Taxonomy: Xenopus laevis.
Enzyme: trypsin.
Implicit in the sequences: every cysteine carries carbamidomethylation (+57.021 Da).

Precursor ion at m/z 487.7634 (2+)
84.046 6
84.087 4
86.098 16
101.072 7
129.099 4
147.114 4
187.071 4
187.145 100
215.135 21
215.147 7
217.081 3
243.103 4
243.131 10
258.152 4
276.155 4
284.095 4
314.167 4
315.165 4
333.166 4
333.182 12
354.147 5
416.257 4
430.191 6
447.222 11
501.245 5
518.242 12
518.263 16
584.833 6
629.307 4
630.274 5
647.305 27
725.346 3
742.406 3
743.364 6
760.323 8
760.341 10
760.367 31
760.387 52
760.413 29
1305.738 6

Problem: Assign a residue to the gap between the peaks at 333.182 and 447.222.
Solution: The two peaks differ by 114.040; this matches asparagine (N), residue mass 114.043.

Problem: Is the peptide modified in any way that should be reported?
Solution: Nope.

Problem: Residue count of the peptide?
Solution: It contains 9 residues.

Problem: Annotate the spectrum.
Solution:
| m/z | ion |
|---|---|
| 147.11 | y1 |
| 276.16 | y2 |
| 333.18 | y3 |
| 447.22 | y4 |
| 518.26 | y5 |
| 647.31 | y6 |
| 760.39 | y7 |
| 215.14 | b2 |
| 258.15 | y2-H2O |
| 315.17 | y3-H2O |
| 430.19 | y4-NH3 |
| 501.25 | y5-NH3 |
| 629.31 | y6-H2O |
| 630.27 | y6-NH3 |
| 743.36 | y7-NH3 |
| 187.15 | a2 |
| 187.07 | int(GE) |
| 84.05 | Imm-E-H2O |
| 86.10 | Imm-L/I |

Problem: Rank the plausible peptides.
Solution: TILEANGEK [firm, 99%]

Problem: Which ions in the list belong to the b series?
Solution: b2.

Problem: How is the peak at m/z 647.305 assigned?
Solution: At m/z 647.305: y6, corresponding to the last 6 residues (EANGEK), charge 1+.

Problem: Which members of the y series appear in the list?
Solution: y1, y2, y3, y4, y5, y6 and y7.

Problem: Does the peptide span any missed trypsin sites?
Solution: No missed cleavages.